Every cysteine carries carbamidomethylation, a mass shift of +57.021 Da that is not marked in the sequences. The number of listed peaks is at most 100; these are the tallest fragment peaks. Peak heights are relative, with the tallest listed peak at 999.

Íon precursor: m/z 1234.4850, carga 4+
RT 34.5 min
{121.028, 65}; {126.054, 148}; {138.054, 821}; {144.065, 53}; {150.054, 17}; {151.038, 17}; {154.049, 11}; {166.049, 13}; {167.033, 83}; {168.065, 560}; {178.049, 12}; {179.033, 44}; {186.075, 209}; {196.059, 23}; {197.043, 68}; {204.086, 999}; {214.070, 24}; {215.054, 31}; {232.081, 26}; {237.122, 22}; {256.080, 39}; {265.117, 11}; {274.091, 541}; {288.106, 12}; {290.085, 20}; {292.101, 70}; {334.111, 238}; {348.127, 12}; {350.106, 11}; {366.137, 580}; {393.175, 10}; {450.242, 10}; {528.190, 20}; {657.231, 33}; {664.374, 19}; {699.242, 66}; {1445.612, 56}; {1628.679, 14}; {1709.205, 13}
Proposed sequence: unidentified

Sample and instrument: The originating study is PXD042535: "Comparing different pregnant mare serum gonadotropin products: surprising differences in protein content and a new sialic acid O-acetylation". The sample originates from Equus caballus. The protease here was trypsin. MS instrument: Q Exactive.